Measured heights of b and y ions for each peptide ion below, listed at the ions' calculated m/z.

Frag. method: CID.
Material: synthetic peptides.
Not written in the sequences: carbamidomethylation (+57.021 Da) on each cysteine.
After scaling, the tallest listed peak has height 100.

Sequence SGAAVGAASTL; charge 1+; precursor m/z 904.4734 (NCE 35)
386.20 5 b5
462.26 3 y5
514.26 27 b7
519.28 30 y6
585.30 100 b8
618.35 39 y7
672.33 73 b9
689.38 23 y8
760.42 3 y9
773.38 86 b10

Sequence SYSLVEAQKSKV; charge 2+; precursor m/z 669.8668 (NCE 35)
246.18 9 y2
251.10 7 b2
330.71 2 y6 2+
333.21 14 y3
338.13 18 b3
395.23 5 y7 2+
444.76 5 y8 2+
451.22 16 b4
461.31 20 y4
501.30 9 y9 2+
503.76 7 b9 2+
544.82 84 y10 2+
547.28 5 b10 2+
550.29 14 b5
589.37 16 y5
611.33 82 b11 2+
626.35 30 y11 2+
660.40 100 y6
679.33 7 b6
750.37 7 b7
789.45 82 y7
878.43 11 b8
888.51 45 y8
1001.60 14 y9
1006.52 9 b9
1088.63 25 y10
1093.55 52 b10

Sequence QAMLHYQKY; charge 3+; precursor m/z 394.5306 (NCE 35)
182.08 12 y1
291.15 2 b5 2+
301.15 4 y4 2+
310.18 2 y2
369.68 42 y5 2+
372.68 31 b6 2+
426.22 100 y6 2+
436.71 3 b7 2+
438.23 3 y3
491.74 41 y7 2+
500.76 9 b8 2+
527.26 7 y8 2+
601.30 9 y4

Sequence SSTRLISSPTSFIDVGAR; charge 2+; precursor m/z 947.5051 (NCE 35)
303.18 4 y3
402.25 71 y4
432.22 5 b4
515.78 2 b10 2+
517.27 5 y5
545.30 3 b5
630.36 5 y6
658.39 6 b6
731.90 5 y14 2+
745.42 3 b7
746.89 1 b14 2+
777.43 3 y7
809.95 2 y15 2+
832.45 8 b8
860.45 5 b17 2+
864.46 3 y8
903.99 2 y17 2+
929.51 10 b9
965.51 1 y9
1030.55 3 b10
1062.56 19 y10
1117.58 3 b11
1149.59 11 y11
1236.62 24 y12
1264.65 4 b12
1349.71 13 y13
1377.74 5 b13
1462.79 12 y14
1492.76 100 b14
1591.83 4 b15
1719.94 4 y16